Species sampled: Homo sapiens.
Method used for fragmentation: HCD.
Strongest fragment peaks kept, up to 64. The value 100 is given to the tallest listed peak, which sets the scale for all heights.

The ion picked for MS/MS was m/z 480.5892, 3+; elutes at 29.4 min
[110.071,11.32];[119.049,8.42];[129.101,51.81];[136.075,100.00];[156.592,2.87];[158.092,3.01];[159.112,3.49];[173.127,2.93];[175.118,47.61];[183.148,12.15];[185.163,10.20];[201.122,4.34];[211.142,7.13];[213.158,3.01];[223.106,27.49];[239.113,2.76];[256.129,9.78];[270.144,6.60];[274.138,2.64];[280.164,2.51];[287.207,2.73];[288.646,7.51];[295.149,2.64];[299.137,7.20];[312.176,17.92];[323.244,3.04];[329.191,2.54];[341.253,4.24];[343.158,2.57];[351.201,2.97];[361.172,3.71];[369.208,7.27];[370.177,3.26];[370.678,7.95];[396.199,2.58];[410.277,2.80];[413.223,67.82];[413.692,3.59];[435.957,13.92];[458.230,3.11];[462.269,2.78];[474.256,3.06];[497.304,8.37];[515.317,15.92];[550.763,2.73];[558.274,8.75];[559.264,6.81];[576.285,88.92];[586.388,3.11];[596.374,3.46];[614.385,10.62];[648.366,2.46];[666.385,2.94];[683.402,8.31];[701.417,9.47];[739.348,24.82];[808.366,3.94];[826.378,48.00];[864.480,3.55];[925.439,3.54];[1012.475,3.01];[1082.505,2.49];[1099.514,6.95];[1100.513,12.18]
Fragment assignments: y1 175.118, y2 312.176, y2++ 156.592, y3 413.223, y4 576.285, y4++ 288.646, y5 739.348, y5++ 370.177, y6 826.378, y6++ 413.692, y7 925.439, y8 1012.475, y9 1099.514, b3 341.253, b5 515.317, b6 614.385, b7 701.417, b8 864.480, y1-NH3 158.092, y2-NH3 295.149, y3-NH3 396.199, y4-H2O 558.274, y4-NH3 559.264, y5-H2O++ 361.172, y6-H2O 808.366, b2-NH3 211.142, b3-H2O 323.244, b4-H2O 410.277, b5-H2O 497.304, b6-H2O 596.374, b7-H2O 683.402, a6 586.388, int(IS-CO) 173.127, int(VI-CO) 185.163, int(IS) 201.122, int(VI) 213.158, int(TH) 239.113, int(SSV-H2O) 256.129, int(SSV) 274.138, H immonium 110.071, Y immonium 136.075
Likeliest peptide: KVISSVSYYTHR
Match confidence: high, 99%
Calculated monoisotopic mass: 1438.7569 Da
Matched intensity: 75%
Backbone bonds with an ion: 9 of 11
Measured neutral mass: 1438.746 Da
Residues the ladder does not order: K1-I3